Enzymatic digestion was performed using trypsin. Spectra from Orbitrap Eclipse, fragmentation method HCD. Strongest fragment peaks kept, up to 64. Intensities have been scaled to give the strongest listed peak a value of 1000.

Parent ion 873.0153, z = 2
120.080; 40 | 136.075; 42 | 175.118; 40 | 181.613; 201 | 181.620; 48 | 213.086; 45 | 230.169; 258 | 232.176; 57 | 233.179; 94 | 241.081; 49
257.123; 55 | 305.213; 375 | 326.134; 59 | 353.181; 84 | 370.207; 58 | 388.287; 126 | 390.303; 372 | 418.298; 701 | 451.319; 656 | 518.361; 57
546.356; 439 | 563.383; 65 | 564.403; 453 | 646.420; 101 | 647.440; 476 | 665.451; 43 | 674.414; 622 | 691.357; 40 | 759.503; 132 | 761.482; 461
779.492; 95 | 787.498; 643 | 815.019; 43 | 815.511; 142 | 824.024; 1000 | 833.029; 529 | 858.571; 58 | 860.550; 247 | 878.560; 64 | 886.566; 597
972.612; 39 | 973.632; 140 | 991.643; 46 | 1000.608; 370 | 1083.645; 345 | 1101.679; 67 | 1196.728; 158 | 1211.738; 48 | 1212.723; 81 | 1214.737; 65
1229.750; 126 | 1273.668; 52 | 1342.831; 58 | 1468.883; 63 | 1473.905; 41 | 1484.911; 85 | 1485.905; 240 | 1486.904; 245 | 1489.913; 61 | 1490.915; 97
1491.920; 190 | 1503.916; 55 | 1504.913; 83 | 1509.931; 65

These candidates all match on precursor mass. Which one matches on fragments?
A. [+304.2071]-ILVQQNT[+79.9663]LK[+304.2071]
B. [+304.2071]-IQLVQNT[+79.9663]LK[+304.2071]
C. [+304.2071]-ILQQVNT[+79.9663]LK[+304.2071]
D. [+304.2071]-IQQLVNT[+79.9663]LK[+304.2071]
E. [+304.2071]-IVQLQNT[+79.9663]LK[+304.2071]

[+304.2071]-IQQLVNT[+79.9663]LK[+304.2071], labeled D.

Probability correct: 99%
Peak assignments: {"parent-H3PO4++": 824.024, "b1+": 418.298, "y1+": 451.319, "b4+": 787.498, "b3+": 674.414, "b5+": 886.566, "y3-H3PO4+": 647.440, "y4-H3PO4+": 761.482, "y2+": 564.403, "b2+": 546.356, "intact tag": 305.213, "a1+": 390.303, "b6+": 1000.608, "b7-H3PO4+": 1083.645, "y5-H3PO4+": 860.550, "b8-H3PO4+": 1196.728, "y6-H3PO4+": 973.632, "a4+": 759.503, "y8-H3PO4+": 1229.750, "a3+": 646.420, "internal-QQL": 370.207, "a5+": 858.571, "a2+": 518.361, "internal-QQ": 257.123, "a6+": 972.612}